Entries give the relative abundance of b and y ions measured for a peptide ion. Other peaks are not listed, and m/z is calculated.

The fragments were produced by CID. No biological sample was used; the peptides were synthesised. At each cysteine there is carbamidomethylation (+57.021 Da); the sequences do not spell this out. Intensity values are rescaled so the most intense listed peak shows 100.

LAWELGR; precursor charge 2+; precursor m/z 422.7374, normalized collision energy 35
[175.119, 1] y1
[185.128, 29] b2
[232.140, 9] y2
[330.677, 58] y5^2
[345.224, 11] y3
[366.195, 2] y6^2
[371.208, 8] b3
[474.267, 19] y4
[500.250, 7] b4
[613.334, 6] b5
[660.346, 100] y5
[670.356, 1] b6
[731.383, 8] y6

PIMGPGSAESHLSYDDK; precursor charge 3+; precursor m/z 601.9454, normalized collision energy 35
[189.087, 1] y3^2
[211.144, 8] b2
[262.140, 10] y2
[314.135, 1] y5^2
[342.185, 4] b3
[377.167, 1] y3
[399.206, 3] b4
[439.206, 1] y7^2
[482.722, 4] y8^2
[496.259, 1] b5
[532.745, 4] b11^2
[540.230, 2] y4
[547.243, 2] y9^2
[582.762, 9] y10^2
[589.287, 7] b12^2
[626.278, 1] y11^2
[627.262, 4] y5
[632.803, 1] b13^2
[640.312, 1] b7
[654.789, 1] y12^2
[703.315, 10] y13^2
[711.349, 1] b8
[714.335, 2] b14^2
[731.826, 32] y14^2
[740.346, 3] y6
[771.848, 30] b15^2
[797.346, 100] y15^2
[829.362, 5] b16^2
[840.392, 2] b9
[853.888, 8] y16^2
[877.405, 1] y7
[927.424, 1] b10
[964.437, 2] y8
[1064.483, 1] b11
[1093.480, 1] y9
[1164.517, 1] y10
[1177.567, 1] b12
[1251.549, 1] y11
[1308.570, 1] y12
[1462.645, 1] y14

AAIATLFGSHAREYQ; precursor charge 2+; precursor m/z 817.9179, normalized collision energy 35
[256.166, 2] b3
[310.140, 2] y2
[327.203, 2] b4
[428.250, 5] b5
[439.182, 2] y3
[474.220, 2] y8^2
[485.261, 8] b10^2
[541.334, 7] b6
[547.754, 4] y9^2
[595.283, 49] y4
[598.830, 19] b12^2
[604.296, 4] y10^2
[654.820, 15] y11^2
[663.352, 29] b13^2
[666.321, 23] y5
[688.403, 13] b7
[690.339, 14] y12^2
[744.883, 100] b14^2
[745.424, 40] b8
[746.881, 19] y13^2
[782.399, 12] y14^2
[803.379, 25] y6
[832.456, 1] b9
[890.411, 17] y7
[947.433, 63] y8
[969.515, 12] b10
[1040.552, 22] b11
[1094.501, 66] y9
[1196.653, 8] b12
[1207.585, 13] y10
[1308.633, 14] y11
[1325.696, 2] b13
[1379.670, 4] y12
[1488.759, 9] b14
[1492.754, 1] y13

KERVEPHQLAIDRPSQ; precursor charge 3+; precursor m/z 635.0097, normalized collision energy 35
[234.108, 1] y2
[244.135, 1] y4^2
[257.161, 1] b4^2
[258.145, 1] b2
[321.682, 1] b5^2
[331.161, 8] y3
[358.190, 1] y6^2
[370.208, 1] b6^2
[393.709, 1] y7^2
[414.246, 3] b3
[438.738, 40] b7^2
[450.251, 1] y8^2
[487.262, 20] y4
[502.767, 65] b8^2
[513.314, 4] b4
[514.280, 5] y9^2
[559.309, 64] b9^2
[582.810, 13] y10^2
[594.828, 62] b10^2
[602.289, 40] y5
[642.357, 85] b5
[651.370, 17] b11^2
[708.883, 16] b12^2
[715.373, 53] y6
[739.410, 5] b6
[745.392, 1] y13^2
[786.410, 100] y7
[823.442, 9] y14^2
[876.469, 28] b7
[878.976, 17] b15^2
[887.963, 10] y15^2
[899.495, 73] y8
[1004.527, 1] b8
[1027.553, 29] y9
[1117.611, 1] b9
[1164.612, 1] y10
[1188.648, 1] b10
[1261.665, 1] y11
[1301.732, 1] b11
[1416.759, 1] b12

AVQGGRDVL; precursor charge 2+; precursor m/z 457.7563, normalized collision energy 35
[132.102, 2] y1
[171.113, 11] b2
[231.170, 1] y2
[299.171, 18] b3
[308.674, 1] y6^2
[342.675, 1] b7^2
[346.197, 1] y3
[356.193, 4] b4
[372.704, 100] y7^2
[392.209, 41] b8^2
[413.214, 1] b5
[422.238, 3] y8^2
[502.298, 1] y4
[559.320, 6] y5
[569.315, 1] b6
[616.341, 42] y6
[684.342, 2] b7
[744.400, 20] y7
[783.411, 14] b8

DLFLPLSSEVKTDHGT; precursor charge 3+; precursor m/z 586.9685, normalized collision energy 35
[177.087, 1] y2
[215.090, 1] y4^2
[229.118, 6] b2
[314.146, 1] y3
[376.187, 9] b3
[379.196, 1] y7^2
[429.173, 1] y4
[487.233, 1] y9^2
[489.271, 7] b4
[530.221, 1] y5
[530.749, 1] y10^2
[615.342, 1] b11^2
[635.817, 33] y12^2
[658.315, 1] y6
[692.359, 21] y13^2
[699.408, 1] b6
[723.380, 1] b13^2
[757.384, 2] y7
[765.894, 100] y14^2
[786.440, 1] b7
[791.909, 1] b14^2
[820.420, 1] b15^2
[873.472, 1] b8
[886.427, 1] y8
[973.458, 1] y9
[1002.514, 1] b9
[1060.491, 1] y10
[1101.583, 1] b10
[1270.627, 1] y12

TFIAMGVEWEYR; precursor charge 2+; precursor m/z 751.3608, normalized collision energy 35
[249.123, 10] b2
[338.182, 18] y2
[362.207, 14] b3
[433.245, 18] b4
[441.211, 1] y6^2
[467.225, 18] y3
[535.242, 4] y8^2
[564.285, 23] b5
[570.761, 1] y9^2
[621.307, 9] b6
[627.303, 27] y10^2
[653.304, 38] y4
[700.837, 3] y11^2
[720.375, 45] b7
[782.347, 62] y5
[849.417, 26] b8
[881.415, 23] y6
[938.437, 100] y7
[1035.497, 12] b9
[1069.477, 40] y8
[1140.514, 40] y9
[1164.539, 15] b10
[1253.598, 16] y10
[1327.603, 7] b11

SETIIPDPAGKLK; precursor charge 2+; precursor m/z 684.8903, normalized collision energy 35
[217.082, 2] b2
[260.197, 1] y2
[307.205, 1] y6^2
[318.130, 6] b3
[388.292, 1] y3
[413.245, 25] y8^2
[431.214, 14] b4
[445.313, 1] y4
[469.787, 3] y9^2
[516.350, 6] y5
[526.329, 16] y10^2
[544.298, 13] b5
[555.295, 1] b11^2
[576.853, 13] y11^2
[611.838, 1] b12^2
[613.403, 38] y6
[641.350, 2] b6
[641.374, 2] y12^2
[728.430, 2] y7
[756.377, 4] b7
[825.483, 100] y8
[853.430, 1] b8
[924.467, 1] b9
[938.567, 19] y9
[981.489, 1] b10
[1051.651, 3] y10
[1109.584, 1] b11
[1152.699, 2] y11
[1222.668, 3] b12
[1281.741, 1] y12

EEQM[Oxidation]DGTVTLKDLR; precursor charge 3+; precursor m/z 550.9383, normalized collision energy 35
[175.119, 1] y1
[202.119, 1] y3^2
[259.092, 2] b2
[266.166, 1] y4^2
[288.203, 85] y2
[322.708, 5] y5^2
[373.232, 28] y6^2
[387.151, 1] b3
[403.230, 1] y3
[422.766, 16] y7^2
[473.290, 9] y8^2
[501.801, 68] y9^2
[531.325, 1] y4
[534.186, 1] b4
[559.314, 49] y10^2
[632.832, 100] y11^2
[644.409, 1] y5
[649.213, 1] b5
[682.306, 38] b12^2
[696.861, 27] y12^2
[706.235, 1] b6
[745.457, 2] y6
[761.383, 1] y13^2
[807.283, 1] b7
[844.525, 1] y7
[906.351, 1] b8
[945.573, 1] y8
[1002.594, 1] y9

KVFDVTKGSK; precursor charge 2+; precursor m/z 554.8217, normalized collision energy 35
[228.171, 8] b2
[234.145, 4] y2
[291.166, 9] y3
[295.171, 1] b5^2
[310.192, 1] y6^2
[375.239, 5] b3
[409.742, 8] b7^2
[419.261, 5] y4
[438.253, 1] b8^2
[441.240, 10] y8^2
[481.769, 11] b9^2
[490.266, 54] b4
[490.774, 54] y9^2
[520.309, 16] y5
[589.334, 9] b5
[619.377, 26] y6
[690.382, 4] b6
[734.404, 21] y7
[818.477, 11] b7
[875.499, 4] b8
[881.473, 85] y8
[962.531, 100] b9
[980.541, 64] y9

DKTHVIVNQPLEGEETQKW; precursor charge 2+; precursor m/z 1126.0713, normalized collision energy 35
[333.192, 3] y2
[345.177, 1] b3
[461.251, 2] y3
[482.236, 6] b4
[518.283, 1] b9^2
[560.269, 1] y9^2
[562.298, 8] y4
[566.809, 1] b10^2
[581.304, 23] b5
[687.872, 1] b12^2
[691.341, 11] y5
[694.388, 29] b6
[716.383, 1] b13^2
[729.847, 1] y12^2
[779.381, 1] y13^2
[793.457, 42] b7
[820.384, 4] y6
[835.923, 1] y14^2
[845.426, 3] b15^2
[877.405, 47] y7
[885.457, 3] y15^2
[895.950, 4] b16^2
[907.500, 23] b8
[953.987, 21] y16^2
[959.979, 27] b17^2
[1004.510, 20] y17^2
[1006.448, 23] y8
[1024.026, 83] b18^2
[1035.558, 78] b9
[1068.558, 84] y18^2
[1119.532, 1] y9
[1132.611, 1] b10
[1216.584, 100] y10
[1245.695, 18] b11
[1344.643, 11] y11
[1374.738, 46] b12
[1431.759, 4] b13
[1458.686, 56] y12
[1557.754, 57] y13
[1560.802, 18] b14
[1670.838, 60] y14
[1689.844, 19] b15
[1769.907, 14] y15
[1790.892, 8] b16
[1906.966, 2] y16
[1918.950, 10] b17